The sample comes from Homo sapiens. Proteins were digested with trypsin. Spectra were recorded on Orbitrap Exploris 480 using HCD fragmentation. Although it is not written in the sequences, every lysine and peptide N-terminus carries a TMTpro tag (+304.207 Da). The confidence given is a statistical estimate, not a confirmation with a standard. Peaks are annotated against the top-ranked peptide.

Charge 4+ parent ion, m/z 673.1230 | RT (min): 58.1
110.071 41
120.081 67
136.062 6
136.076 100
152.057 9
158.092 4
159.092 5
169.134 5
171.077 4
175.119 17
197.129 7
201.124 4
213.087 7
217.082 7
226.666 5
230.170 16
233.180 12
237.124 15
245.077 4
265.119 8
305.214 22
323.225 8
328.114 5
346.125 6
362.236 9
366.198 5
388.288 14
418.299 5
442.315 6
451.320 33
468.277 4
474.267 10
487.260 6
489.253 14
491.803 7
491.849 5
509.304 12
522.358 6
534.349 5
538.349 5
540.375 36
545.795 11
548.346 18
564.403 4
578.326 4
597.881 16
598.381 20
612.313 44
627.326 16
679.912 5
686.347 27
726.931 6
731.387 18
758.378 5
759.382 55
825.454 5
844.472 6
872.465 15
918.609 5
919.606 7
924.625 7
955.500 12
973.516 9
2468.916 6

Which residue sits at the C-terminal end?
That is lysine (K).

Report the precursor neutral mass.
2688.463 Da, which is the difference m/z − 1.00728 multiplied by 4.

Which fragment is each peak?
| m/z | ion |
|---|---|
| 451.320 | y1 +K |
| 442.315 | y2^2 +K |
| 491.849 | y3^2 +V |
| 540.375 | y4^2 +P |
| 726.931 | y7^2 +DEE |
| 362.236 | b1 +G |
| 509.304 | b2 +F |
| 612.313 | b3 +C |
| 759.382 | b4 +F |
| 872.465 | b5 +I |
| 973.516 | b6 +T |
| 955.500 | b6-H2O |
| 731.387 | a4 |
| 844.472 | a5 |
| 169.134 | int PV-CO |
| 197.129 | int PV |
| 217.082 | int TD |
| 237.124 | int TY-CO |
| 245.077 | int DE |
| 265.119 | int TY |
| 328.114 | int TDE-H2O |
| 346.125 | int TDE |
| 120.081 | immonium F |
| 136.076 | immonium Y |
| 305.214 | cleaved tag |

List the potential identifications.
1. GFCFITYTDEEPVKK, 99%

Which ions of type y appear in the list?
y1, y2, y3, y4 and y7.

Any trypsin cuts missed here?
1 found, after K14.